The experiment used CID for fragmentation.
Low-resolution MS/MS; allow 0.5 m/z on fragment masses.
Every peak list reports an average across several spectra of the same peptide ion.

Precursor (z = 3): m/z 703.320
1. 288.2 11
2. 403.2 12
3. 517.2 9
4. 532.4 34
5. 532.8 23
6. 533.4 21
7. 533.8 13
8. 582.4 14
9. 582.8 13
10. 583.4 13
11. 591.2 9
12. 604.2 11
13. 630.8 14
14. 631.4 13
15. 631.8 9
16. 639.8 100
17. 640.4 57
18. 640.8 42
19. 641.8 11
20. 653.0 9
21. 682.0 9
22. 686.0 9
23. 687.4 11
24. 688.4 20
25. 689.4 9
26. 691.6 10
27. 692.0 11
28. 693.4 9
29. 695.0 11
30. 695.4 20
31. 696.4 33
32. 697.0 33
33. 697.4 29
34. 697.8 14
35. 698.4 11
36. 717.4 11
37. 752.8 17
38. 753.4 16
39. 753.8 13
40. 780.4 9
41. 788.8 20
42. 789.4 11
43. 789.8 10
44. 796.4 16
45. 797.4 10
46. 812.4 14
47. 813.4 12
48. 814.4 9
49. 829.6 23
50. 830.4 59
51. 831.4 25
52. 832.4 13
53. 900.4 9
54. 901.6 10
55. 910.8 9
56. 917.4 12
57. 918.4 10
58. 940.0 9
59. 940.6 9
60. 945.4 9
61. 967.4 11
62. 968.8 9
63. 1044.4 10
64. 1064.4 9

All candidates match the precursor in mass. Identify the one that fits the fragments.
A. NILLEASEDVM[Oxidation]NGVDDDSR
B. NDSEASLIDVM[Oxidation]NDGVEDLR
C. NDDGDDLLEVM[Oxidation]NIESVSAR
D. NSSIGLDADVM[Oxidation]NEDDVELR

It is B, NDSEASLIDVM[Oxidation]NDGVEDLR. Matched b and y fragment ions: 2 for A, 21 for B, 5 for C and 4 for D.

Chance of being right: 0.99
Fragment assignments:
- y2, 288.2
- y3, 403.2
- b5, 517.2
- y4, 532.4
- y9++, 532.8
- y10++, 582.4
- b6, 604.2
- y5, 631.4
- y11++, 639.8
- y6, 688.4
- y6 isotope, 689.4
- y12++, 696.4
- b7, 717.4
- b15++, 788.8
- y14++, 796.4
- b8-H2O, 812.4
- b8, 830.4
- b8 isotope, 831.4
- y8-NH3, 900.4
- y8, 917.4
- y17++, 940.0
- b9, 945.4
- b18++, 967.4
- b10, 1044.4
- y9, 1064.4